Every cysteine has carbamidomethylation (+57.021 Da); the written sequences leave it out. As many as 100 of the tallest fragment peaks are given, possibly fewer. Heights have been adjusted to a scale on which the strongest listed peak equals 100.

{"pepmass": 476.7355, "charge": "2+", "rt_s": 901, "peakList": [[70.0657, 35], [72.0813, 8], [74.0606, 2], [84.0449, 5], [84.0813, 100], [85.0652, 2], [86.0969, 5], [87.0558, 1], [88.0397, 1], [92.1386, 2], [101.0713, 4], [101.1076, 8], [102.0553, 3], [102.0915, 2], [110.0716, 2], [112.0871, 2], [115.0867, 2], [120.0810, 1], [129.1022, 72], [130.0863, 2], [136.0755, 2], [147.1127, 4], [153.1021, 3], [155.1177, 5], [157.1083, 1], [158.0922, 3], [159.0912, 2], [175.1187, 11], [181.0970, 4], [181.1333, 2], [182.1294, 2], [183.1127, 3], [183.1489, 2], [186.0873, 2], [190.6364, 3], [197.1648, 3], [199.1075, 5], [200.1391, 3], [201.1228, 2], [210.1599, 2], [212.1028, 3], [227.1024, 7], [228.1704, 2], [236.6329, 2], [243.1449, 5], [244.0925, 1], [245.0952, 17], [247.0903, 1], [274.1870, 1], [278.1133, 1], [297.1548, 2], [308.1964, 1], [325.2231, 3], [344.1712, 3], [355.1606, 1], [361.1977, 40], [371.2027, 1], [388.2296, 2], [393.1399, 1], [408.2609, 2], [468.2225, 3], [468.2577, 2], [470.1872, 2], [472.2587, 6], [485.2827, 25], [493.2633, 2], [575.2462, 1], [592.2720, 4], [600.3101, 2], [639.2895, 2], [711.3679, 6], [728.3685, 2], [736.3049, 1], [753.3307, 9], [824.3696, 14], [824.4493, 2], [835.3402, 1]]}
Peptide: KANYDWR
Match confidence: 0.99
PTMs: none
Elemental formula: C43H61N13O12
Calculated mass: 951.4563 Da
Order taken from the database: Y4-D5
Fragment ions:
y1 +R: 175.1187
y2 +W: 361.1977
y4 +YD: 639.2895
y5 +N: 753.3307
y6 +A: 824.3696
b2 +KA: 200.1391
b5 +NYD: 592.2720
y1-H2O: 157.1083
y1-NH3: 158.0922
y2-NH3: 344.1712
y5-NH3: 736.3049
b2-H2O: 182.1294
b2-NH3: 183.1127
b3-NH3: 297.1548
b5-NH3: 575.2462
a1: 101.1076
p-NH3++: 468.2225
int(NYD): 393.1399
imm. K-NH3: 84.0813
imm. N: 87.0558
imm. D: 88.0397
imm. R-NH3: 112.0871
imm. Y: 136.0755
imm. W: 159.0912
Likely co-fragmented peptide: KVPM[+15.9949]PEQDPNVR (3+), giving b2 228.1704, y2 274.1870, b3 325.2231, y3 388.2296, b4 472.2587, y4 485.2827, y5 600.3101, y6 728.3685

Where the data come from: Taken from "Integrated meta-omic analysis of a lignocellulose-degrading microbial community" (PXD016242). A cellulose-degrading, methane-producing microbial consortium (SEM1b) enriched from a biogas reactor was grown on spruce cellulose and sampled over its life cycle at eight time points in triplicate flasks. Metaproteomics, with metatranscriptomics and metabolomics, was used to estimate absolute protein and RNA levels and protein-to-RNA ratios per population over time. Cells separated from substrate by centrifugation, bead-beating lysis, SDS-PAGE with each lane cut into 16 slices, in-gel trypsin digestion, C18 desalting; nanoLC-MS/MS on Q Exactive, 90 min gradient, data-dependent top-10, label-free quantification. Experimental condition: organism: SEM1b microbial consortium (Ruminiclostridium thermocellum, Coprothermobacter proteolyticus, Methanothermobacter thermautotrophicus and others); material: cells from culture; medium: spruce cellulose medium; time: 23 h. For digestion, trypsin was used. Fragment spectra were generated by HCD and measured on Q Exactive.